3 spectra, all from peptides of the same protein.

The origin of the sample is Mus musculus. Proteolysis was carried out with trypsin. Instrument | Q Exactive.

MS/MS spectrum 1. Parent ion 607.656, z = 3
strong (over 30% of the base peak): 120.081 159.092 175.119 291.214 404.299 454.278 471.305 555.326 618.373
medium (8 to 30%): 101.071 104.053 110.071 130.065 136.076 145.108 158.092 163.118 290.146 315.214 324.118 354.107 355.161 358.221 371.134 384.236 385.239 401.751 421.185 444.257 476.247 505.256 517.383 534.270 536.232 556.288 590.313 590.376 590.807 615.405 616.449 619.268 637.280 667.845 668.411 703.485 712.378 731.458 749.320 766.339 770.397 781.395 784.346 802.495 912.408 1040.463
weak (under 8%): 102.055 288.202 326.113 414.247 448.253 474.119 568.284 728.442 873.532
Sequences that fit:
- (+144.10)-MMETFQQLITYK(+144.10) [99%]
Fragment ions: y(1) = 291.21, y(2) = 454.28, y(3) = 555.33, y(4) = 668.41, b(3) = 536.23, b(4) = 637.28, b(5) = 784.35, b(6) = 912.41, b(7) = 1040.46, b(4)-H2O = 619.27, b(5)-H2O = 766.34, immonium Q = 101.07, immonium E = 102.06, immonium M = 104.05, immonium F = 120.08, immonium Y = 136.08, cleaved tag = 145.11

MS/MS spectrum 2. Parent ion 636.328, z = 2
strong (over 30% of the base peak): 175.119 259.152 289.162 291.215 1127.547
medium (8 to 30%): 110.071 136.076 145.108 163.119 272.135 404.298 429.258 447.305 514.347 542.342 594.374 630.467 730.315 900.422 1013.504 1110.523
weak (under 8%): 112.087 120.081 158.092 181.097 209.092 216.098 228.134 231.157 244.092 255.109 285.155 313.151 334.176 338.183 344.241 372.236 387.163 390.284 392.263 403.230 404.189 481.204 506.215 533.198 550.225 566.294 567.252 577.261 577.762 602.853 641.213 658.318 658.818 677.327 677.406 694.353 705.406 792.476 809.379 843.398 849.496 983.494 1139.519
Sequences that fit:
- (+144.10)-NLGLYYDNR [99%]
Fragment ions: y(1) = 175.12, y(2) = 289.16, y(3) = 404.19, y(4) = 567.25, y(5) = 730.32, y(6) = 843.40, y(7) = 900.42, y(8) = 1013.50, b(1) = 259.15, b(2) = 372.24, b(3) = 429.26, b(4) = 542.34, b(5) = 705.41, b(7) = 983.49, y(1)-NH3 = 158.09, y(2)-NH3 = 272.14, y(3)-NH3 = 387.16, y(4)-NH3 = 550.23, a(1) = 231.16, a(2) = 344.24, a(4) = 514.35, a(5) = 677.41, GLY internal = 334.18, immonium R-NH3 = 112.09, immonium Y = 136.08, cleaved tag = 145.11

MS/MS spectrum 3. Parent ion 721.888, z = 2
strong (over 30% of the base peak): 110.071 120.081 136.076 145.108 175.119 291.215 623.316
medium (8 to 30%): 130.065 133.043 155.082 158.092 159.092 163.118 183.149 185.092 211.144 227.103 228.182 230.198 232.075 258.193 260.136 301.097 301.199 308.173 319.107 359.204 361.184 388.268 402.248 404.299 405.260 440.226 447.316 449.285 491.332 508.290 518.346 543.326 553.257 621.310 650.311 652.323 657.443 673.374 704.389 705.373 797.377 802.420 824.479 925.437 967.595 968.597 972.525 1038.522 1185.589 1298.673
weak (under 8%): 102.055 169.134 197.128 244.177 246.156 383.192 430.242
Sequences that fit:
- (+144.10)-LFLQFTTGTDR [99%]
Fragment ions: y(1) = 175.12, y(6) = 650.31, y(7) = 797.38, y(8) = 925.44, y(9) = 1038.52, y(10) = 1185.59, b(1) = 258.19, b(2) = 405.26, b(3) = 518.35, y(1)-NH3 = 158.09, a(1) = 230.20, immonium F = 120.08, cleaved tag = 145.11

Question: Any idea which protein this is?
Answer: Ubiquitin-protein ligase E3A (Ube3a, O08759).

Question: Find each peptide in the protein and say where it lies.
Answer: MMETFQQLITYK (334-345), NLGLYYDNR (485-493), LFLQFTTGTDR (799-809).

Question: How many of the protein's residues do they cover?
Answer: In residues: 32 of 870, or 4%.